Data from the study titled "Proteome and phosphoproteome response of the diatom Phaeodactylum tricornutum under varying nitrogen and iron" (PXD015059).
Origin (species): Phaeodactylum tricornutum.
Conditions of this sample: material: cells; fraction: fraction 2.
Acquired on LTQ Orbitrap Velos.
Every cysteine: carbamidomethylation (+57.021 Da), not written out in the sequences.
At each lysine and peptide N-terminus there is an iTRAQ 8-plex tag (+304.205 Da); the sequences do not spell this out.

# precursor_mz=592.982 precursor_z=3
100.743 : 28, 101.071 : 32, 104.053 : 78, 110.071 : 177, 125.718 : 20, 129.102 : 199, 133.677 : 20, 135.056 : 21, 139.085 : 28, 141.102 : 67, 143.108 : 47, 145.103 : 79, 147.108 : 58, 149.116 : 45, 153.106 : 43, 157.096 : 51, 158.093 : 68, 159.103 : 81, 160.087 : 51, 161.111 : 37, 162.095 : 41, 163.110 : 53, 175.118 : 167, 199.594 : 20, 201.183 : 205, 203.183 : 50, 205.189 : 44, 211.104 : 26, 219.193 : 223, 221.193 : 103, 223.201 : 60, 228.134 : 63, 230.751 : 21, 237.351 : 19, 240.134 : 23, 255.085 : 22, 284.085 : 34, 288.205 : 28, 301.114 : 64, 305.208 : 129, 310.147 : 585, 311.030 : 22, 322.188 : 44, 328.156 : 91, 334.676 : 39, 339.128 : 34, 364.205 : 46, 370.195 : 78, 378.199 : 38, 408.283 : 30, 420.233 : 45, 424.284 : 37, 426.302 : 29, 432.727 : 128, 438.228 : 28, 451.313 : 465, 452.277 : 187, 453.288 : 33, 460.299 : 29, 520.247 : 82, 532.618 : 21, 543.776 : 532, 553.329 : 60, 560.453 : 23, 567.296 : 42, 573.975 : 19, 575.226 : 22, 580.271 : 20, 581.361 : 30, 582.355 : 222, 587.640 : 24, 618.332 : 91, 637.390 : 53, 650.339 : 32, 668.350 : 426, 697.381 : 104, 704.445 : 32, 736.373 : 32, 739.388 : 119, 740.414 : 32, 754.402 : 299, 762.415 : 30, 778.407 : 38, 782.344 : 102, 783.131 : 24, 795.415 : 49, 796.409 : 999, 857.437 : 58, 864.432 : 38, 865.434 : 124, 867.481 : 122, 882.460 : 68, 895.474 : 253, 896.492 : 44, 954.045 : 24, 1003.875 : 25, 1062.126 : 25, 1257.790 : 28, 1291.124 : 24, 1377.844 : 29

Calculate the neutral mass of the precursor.
(m/z − 1.00728) × 3 = 1775.924 Da.

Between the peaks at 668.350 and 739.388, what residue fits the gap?
With a residue mass of 71.037, alanine (A) matches the gap of 71.038.

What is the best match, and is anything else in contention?
FTDAGVQGDMK, probability 99%

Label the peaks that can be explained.
* 101.07 = imm Q
* 104.05 = imm M
* 129.10 = internal GV-CO
* 157.10 = internal GV
* 228.13 = internal VQ
* 301.11 = internal QGD
* 305.21 = intact tag
* 424.28 = a(1)
* 432.73 = y(5)-H2O(2+)
* 451.31 = y(1)
* 452.28 = b(1)
* 453.29 = b(1) iso1
* 553.33 = b(2)
* 582.36 = y(2)
* 650.34 = b(3)-H2O
* 668.35 = b(3)
* 697.38 = y(3)
* 739.39 = b(4)
* 754.40 = y(4)
* 796.41 = b(5)
* 865.43 = y(5)-NH3
* 867.48 = a(6)
* 882.46 = y(5)
* 895.47 = b(6)
* 896.49 = b(6) iso1